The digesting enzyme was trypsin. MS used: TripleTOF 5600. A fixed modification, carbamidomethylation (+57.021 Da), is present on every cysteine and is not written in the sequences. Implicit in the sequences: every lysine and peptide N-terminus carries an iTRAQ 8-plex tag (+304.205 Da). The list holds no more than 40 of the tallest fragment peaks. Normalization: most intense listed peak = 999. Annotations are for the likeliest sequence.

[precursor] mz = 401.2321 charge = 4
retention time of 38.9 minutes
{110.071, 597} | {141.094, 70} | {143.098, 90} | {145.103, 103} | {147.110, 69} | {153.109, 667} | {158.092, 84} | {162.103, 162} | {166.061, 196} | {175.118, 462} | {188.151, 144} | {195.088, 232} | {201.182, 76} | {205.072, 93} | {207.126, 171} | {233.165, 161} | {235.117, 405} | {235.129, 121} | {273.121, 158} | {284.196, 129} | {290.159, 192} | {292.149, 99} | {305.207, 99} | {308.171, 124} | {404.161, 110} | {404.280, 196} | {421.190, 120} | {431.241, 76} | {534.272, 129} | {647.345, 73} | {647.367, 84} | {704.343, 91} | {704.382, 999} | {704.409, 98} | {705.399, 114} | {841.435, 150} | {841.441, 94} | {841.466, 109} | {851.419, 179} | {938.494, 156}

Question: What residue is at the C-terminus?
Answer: Arginine, i.e. R.

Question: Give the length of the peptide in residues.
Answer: The peptide is 11 residues long.

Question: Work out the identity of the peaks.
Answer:
immonium H	110.071
y1-NH3	158.092
y1	175.118
HG internal	195.088
PH-CO internal	207.126
PH internal	235.117
y2-NH3	273.121
GLI internal	284.196
HGL internal	308.171
y3-NH3	404.161
b1	404.280
y3	421.190
y4	534.272
y5	647.345
y6	704.382
b10-H2O 2+	705.399
y7	841.435
y8	938.494

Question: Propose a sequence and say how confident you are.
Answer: VFIPHGLIMDR
Confidence: 99%
Other contenders: none close

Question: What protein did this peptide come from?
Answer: Hypoxanthine phosphoribosyltransferase (HPRT1, A0ABI7ZXS3), residues 35 to 45.

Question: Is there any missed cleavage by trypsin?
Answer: None present.